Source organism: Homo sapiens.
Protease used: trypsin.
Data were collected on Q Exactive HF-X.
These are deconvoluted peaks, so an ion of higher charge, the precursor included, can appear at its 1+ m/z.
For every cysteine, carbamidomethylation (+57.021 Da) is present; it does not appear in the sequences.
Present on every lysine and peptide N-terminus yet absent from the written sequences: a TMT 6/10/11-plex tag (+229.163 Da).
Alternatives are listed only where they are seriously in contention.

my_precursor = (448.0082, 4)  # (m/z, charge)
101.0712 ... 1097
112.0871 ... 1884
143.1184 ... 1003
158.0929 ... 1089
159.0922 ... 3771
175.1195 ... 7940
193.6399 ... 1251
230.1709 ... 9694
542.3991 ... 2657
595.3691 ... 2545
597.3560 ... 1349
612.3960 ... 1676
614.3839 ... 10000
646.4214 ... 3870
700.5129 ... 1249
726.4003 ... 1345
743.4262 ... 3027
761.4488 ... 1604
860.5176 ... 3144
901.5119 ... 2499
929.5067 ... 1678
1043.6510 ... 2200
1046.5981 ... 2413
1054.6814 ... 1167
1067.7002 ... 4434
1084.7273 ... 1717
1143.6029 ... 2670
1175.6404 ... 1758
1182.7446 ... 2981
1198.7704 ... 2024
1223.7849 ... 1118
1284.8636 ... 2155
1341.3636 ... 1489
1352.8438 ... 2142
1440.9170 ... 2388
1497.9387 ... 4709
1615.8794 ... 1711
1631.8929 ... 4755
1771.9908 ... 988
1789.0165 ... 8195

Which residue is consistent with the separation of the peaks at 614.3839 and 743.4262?
The gap comes to 129.0423. The residue that fits is glutamate (E), residue mass 129.0426.

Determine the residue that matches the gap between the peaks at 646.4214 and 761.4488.
The gap amounts to 115.0274; the matching residue is aspartate (D) at residue mass 115.0269.

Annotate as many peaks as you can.
175.1195 (y1) | 646.4214 (y3) | 761.4488 (y4) | 860.5176 (y5) | 1046.5981 (y6) | 1175.6404 (y7) | 193.6399 (b1^2) | 614.3839 (b3) | 743.4262 (b4) | 929.5067 (b5) | 1143.6029 (b7) | 158.0929 (y1-NH3) | 597.3560 (b3-NH3) | 726.4003 (b4-NH3) | 901.5119 (a5) | 1789.0165 (precursor) | 112.0871 (imm(R-NH3)) | 159.0922 (imm(W)) | 230.1709 (intact tag)

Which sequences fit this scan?
  RLDEWVDKNR, probability 0.99

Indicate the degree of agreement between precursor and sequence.
Referenced to the computed m/z of 448.0085, the error is -0.6 ppm.